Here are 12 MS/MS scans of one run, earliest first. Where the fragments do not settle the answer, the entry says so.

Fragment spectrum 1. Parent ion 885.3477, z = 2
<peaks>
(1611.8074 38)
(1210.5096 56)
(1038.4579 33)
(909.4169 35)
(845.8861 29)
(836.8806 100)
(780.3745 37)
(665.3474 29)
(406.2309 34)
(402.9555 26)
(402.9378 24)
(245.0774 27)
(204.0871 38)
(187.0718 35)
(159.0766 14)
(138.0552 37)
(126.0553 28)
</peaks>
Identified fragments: y4 406.2309, y7 665.3474, y8 780.3745, y9 909.4169, y10 1038.4579, y12 1210.5096, b2 187.0718, a2 159.0766, int(ED) 245.0774
Likeliest peptide: GEEDEGDEEDSTAGTTK
Assignment confidence: probable
Other possibilities: none close
Formula: C67H104N18O38; Bond coverage: 7 of 16; Taxon: Homo sapiens; Measured neutral mass: 1768.681 Da; Residues whose order the peaks leave open: G1-E2, E3-E5, G6-D7, S11-A13, G14-K17

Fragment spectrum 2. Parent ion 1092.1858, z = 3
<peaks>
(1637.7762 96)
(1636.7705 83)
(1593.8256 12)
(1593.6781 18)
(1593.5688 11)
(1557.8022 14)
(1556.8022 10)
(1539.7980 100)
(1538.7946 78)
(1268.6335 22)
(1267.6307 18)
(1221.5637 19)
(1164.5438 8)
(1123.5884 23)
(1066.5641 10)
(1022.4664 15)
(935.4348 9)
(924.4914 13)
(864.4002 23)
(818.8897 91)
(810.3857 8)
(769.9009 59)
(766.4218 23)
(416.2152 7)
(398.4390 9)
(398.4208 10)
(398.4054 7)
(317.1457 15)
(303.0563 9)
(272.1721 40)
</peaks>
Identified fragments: -
Likeliest peptide: no confident match
Measured neutral mass: 3273.536 Da

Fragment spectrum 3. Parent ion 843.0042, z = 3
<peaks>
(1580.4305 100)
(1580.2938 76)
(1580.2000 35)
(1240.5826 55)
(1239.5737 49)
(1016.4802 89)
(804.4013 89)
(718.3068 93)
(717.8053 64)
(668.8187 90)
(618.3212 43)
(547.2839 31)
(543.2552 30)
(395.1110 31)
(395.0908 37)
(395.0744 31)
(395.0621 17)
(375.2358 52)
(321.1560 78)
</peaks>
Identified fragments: y3 375.2358, y5 547.2839, y6 618.3212, y7 804.4013, y9 1016.4802, y13++ 717.8053, y10-H3PO4++ 543.2552, y12-H3PO4 1239.5737, y13-H3PO4++ 668.8187, y13++ iso1 718.3068, y12-H3PO4 iso1 1240.5826
Likeliest peptide: M[Oxidation]GAQQDDGSDAPPGS[Phospho]PDWAGDVTR with an M+1 precursor
Assignment confidence: probable
Other possibilities: none close
Formula: C99H149N30O44PS; Bond coverage: 6 of 23; Taxon: Homo sapiens; Measured neutral mass: 2525.991 Da (M+1 peak); Residues whose order the peaks leave open: M1-A11, P12-S15, P16-D17, G20-D21, V22-R24

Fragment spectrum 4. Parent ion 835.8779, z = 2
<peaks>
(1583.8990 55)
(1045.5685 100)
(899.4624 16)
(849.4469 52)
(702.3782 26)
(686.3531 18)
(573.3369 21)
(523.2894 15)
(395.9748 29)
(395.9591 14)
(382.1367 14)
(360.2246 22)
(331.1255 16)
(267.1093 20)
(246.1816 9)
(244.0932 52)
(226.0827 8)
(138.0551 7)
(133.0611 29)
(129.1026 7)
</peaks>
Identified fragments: y2 246.1816, y3 360.2246, y5 573.3369, y6 702.3782, y7 849.4469, y9 1045.5685, y9++ 523.2894, b2 244.0932, b3 331.1255, y1-H2O 129.1026, b2-H2O 226.0827, int(PVFENV) 686.3531
Likeliest peptide: DQSS[Phospho]QPVFENVNVK
Assignment confidence: probable
Other possibilities: DQS[Phospho]SQPVFENVNVK, outside chance
Formula: C68H108N19O28P; Bond coverage: 8 of 13; Taxon: Homo sapiens; Measured neutral mass: 1669.741 Da; Residues whose order the peaks leave open: D1-Q2, S4-Q5, P6-V7, N10-V11, V13-K14

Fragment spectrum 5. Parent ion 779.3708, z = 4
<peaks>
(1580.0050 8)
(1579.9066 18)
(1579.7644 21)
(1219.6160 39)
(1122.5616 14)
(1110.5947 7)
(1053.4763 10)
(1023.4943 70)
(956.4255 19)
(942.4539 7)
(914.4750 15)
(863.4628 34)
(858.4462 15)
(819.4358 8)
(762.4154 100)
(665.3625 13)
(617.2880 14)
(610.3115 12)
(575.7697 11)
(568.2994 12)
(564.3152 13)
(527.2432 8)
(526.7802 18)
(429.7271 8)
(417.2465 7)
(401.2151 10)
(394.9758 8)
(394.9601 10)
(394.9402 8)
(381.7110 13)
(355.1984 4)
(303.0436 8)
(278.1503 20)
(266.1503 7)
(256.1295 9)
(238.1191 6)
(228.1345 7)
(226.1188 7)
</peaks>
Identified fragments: y3 417.2465, y4 564.3152, y5 665.3625, y6 762.4154, y6++ 381.7110, y7 863.4628, y8 1023.4943, y9 1122.5616, y10 1219.6160, y10++ 610.3115, b3-H2O 226.1188, int(GPT-H2O) 238.1191, int(GPT) 256.1295, int(PEK) 355.1984
Likeliest peptide: VSGTLDT[Phospho]PEKTVDSQGPTPVC[Carbamidomethyl]TPTFLER with an M+2 precursor
Assignment confidence: outside chance
Other possibilities: VS[Phospho]GTLDTPEKTVDSQGPTPVC[Carbamidomethyl]TPTFLER with an M+2 precursor, outside chance; VSGTLDTPEKTVDS[Phospho]QGPTPVC[Carbamidomethyl]TPTFLER with an M+2 precursor, outside chance; VSGT[Phospho]LDTPEKTVDSQGPTPVC[Carbamidomethyl]TPTFLER with an M+2 precursor, outside chance
Measured neutral mass: 3113.454 Da (M+2 peak)

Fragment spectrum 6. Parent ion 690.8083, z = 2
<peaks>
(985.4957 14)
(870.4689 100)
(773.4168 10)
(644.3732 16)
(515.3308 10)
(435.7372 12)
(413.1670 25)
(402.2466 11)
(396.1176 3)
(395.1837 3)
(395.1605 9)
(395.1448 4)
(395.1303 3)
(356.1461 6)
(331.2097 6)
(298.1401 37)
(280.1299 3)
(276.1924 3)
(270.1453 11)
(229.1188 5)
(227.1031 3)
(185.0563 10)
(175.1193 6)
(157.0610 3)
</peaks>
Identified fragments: y1 175.1193, y3 331.2097, y4 402.2466, y5 515.3308, y6 644.3732, y7 773.4168, y8 870.4689, y8++ 435.7372, y9 985.4957, b3 396.1176, b2-H3PO4 185.0563, b3-H3PO4 298.1401, b4-H3PO4 413.1670, int(PE) 227.1031, int(DL) 229.1188, int(PEE) 356.1461
Likeliest peptide: S[Phospho]DLDPEELAGVR
Assignment confidence: secure
Other possibilities: none close
Formula: C54H90N15O25P; Bond coverage: 8 of 11; Taxon: Homo sapiens; Measured neutral mass: 1379.602 Da; Residues whose order the peaks leave open: S1-L3, G10-V11

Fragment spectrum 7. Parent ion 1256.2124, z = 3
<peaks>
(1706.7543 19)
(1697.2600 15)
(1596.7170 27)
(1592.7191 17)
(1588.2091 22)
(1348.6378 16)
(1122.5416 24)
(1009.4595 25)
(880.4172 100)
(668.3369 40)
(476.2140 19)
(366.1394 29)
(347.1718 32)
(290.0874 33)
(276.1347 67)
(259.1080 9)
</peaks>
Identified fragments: y6 668.3369, y8 880.4172, y9 1009.4595, y10 1122.5416, y12 1348.6378, y16 1706.7543, b2 276.1347, b3 347.1718, b4 476.2140, y30-H3PO4++ 1596.7170, b2-NH3 259.1080
Likeliest peptide: FQAEPYGLEDDTRS[Phospho]LAADDEGGPELEPDYGTATR with an M+1 precursor
Assignment confidence: uncertain
Other possibilities: FQAEPYGLEDDT[Phospho]RSLAADDEGGPELEPDYGTATR with an M+1 precursor, outside chance
Taxon: Homo sapiens; Measured neutral mass: 3765.615 Da (M+1 peak)

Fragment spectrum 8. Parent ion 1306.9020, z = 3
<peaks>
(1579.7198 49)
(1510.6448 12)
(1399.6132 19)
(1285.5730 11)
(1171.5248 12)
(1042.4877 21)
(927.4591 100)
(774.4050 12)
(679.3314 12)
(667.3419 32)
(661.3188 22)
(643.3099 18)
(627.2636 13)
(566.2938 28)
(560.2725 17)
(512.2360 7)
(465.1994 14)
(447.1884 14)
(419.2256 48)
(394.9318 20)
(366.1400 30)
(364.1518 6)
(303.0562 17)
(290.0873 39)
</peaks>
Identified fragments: y5 419.2256, y6 566.2938, y7 667.3419, y9 927.4591, y10 1042.4877, y11 1171.5248, y12 1285.5730, y13 1399.6132, b3 364.1518, b4 465.1994, b6 679.3314, y14-NH3 1510.6448, b4-H2O 447.1884, b5-H2O 560.2725, b6-H2O 661.3188, b7-H2O 774.4050, int(PVEAD) 512.2360, int(PVEADD) 627.2636
Likeliest peptide: TDFTLTIDPVEADDAATYYC[Carbamidomethyl]QQNNEDPYTFGGGTK with an M+1 precursor
Assignment confidence: uncertain
Other possibilities: TDFTLTIDPVEADDAATYYC[Carbamidomethyl]Q[Deamidated]QNNEDPYTFGGGTK, outside chance; TDFTLTIDPVEADDAATYYC[Carbamidomethyl]QQ[Deamidated]NNEDPYTFGGGTK, outside chance
Measured neutral mass: 3917.684 Da (M+1 peak)

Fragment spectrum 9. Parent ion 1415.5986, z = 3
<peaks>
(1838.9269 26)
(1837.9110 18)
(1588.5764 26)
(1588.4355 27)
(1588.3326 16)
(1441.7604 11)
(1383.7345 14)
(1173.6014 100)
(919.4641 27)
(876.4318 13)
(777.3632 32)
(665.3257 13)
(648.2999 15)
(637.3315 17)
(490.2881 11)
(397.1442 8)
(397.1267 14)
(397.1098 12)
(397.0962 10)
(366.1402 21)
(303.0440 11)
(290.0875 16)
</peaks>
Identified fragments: y4 490.2881, y7 777.3632, y8 876.4318, y11 1173.6014, y13 1383.7345, y18 1837.9110, y18++ 919.4641, y18 iso1 1838.9269
Likeliest peptide: TEC[Carbamidomethyl]ESGTTS[Phospho]WESDDEEQGPTVPADNGPIPSLVGDDTLEK with an M+2 precursor
Assignment confidence: outside chance
Other possibilities: TEC[Carbamidomethyl]ESGTTSWES[Phospho]DDEEQGPTVPADNGPIPSLVGDDTLEK with an M+2 precursor, outside chance; TEC[Carbamidomethyl]ES[Phospho]GTTSWESDDEEQGPTVPADNGPIPSLVGDDTLEK with an M+2 precursor, outside chance; TEC[Carbamidomethyl]ESGTT[Phospho]SWESDDEEQGPTVPADNGPIPSLVGDDTLEK with an M+2 precursor, outside chance
Measured neutral mass: 4243.774 Da (M+2 peak)

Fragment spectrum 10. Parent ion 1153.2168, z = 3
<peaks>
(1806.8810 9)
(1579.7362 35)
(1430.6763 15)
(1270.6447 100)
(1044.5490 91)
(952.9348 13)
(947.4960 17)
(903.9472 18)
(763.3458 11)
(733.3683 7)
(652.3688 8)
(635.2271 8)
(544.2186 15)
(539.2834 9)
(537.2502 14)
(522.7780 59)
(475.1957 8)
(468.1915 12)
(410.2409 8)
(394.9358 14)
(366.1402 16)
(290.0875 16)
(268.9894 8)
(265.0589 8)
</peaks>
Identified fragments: y9 947.4960, y10 1044.5490, y10++ 522.7780, y12 1270.6447, y13 1430.6763, y17++ 952.9348, b5 410.2409, y17-H3PO4 1806.8810, y17-H3PO4++ 903.9472, int(PS[Phospho]) 265.0589, int(PS[Phospho]PL) 475.1957, int(PLAQE) 539.2834, int(PS[Phospho]PLC[Carbamidomethyl]) 635.2271, int(PLAQEL) 652.3688
Likeliest peptide: GAPLAQELC[Carbamidomethyl]SESIPVPS[Phospho]PLC[Carbamidomethyl]PEPPGYTGPVTR with an M+1 precursor
Assignment confidence: uncertain
Other possibilities: GAPLAQ[Deamidated]ELC[Carbamidomethyl]SESIPVPS[Phospho]PLC[Carbamidomethyl]PEPPGYTGPVTR, outside chance
Measured neutral mass: 3456.629 Da (M+1 peak)

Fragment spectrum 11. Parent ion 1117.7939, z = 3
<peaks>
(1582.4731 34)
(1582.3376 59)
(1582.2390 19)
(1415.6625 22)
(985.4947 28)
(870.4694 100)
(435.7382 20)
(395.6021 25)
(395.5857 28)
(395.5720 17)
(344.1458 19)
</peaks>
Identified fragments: y8 870.4694, y8++ 435.7382, y9 985.4947, y13 1415.6625, b3 344.1458
Likeliest peptide: DDIYVS[Phospho]DVEDDGDDTSLDSDLDPEELAGVR with an M+2 precursor
Assignment confidence: outside chance
Other possibilities: DDIY[Phospho]VSDVEDDGDDTSLDSDLDPEELAGVR with an M+2 precursor, outside chance; DDIYVSDVEDDGDDTS[Phospho]LDSDLDPEELAGVR with an M+2 precursor, outside chance; DDIYVSDVEDDGDDT[Phospho]SLDSDLDPEELAGVR with an M+2 precursor, outside chance
Measured neutral mass: 3350.360 Da (M+2 peak)

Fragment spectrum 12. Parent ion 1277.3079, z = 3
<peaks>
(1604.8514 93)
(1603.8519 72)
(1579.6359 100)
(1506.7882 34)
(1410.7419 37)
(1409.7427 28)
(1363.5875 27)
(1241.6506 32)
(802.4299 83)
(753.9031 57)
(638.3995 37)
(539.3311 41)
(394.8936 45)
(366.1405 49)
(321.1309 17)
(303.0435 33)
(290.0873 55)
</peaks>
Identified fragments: y5 539.3311, y6 638.3995, y11 1241.6506, y13 1409.7427, y14 1506.7882, y14++ 753.9031, y15 1603.8519, y15++ 802.4299, y13 iso1 1410.7419, y15 iso1 1604.8514
Likeliest peptide: TPLVLAAPPPDS[Phospho]PPAEDVYDVPPPAPDLYDVPPGLR with an M+2 precursor
Assignment confidence: uncertain
Other possibilities: T[Phospho]PLVLAAPPPDSPPAEDVYDVPPPAPDLYDVPPGLR with an M+2 precursor, outside chance; TPLVLAAPPPDSPPAEDVY[Phospho]DVPPPAPDLYDVPPGLR with an M+2 precursor, outside chance
Measured neutral mass: 3828.902 Da (M+2 peak)

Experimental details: Sample organism: Homo sapiens. The sample: strain: U2OS; material: cells; genotype: stable HA-RelA expression; treatment: etoposide; dose: 50 µM; time: 30 min; medium: DMEM with 10% FBS; extract: anti-HA RelA immunoprecipitation, TiO2 phosphopeptide enrichment. Digest: trypsin. Instrument = Q Exactive HF; fragmentation = HCD.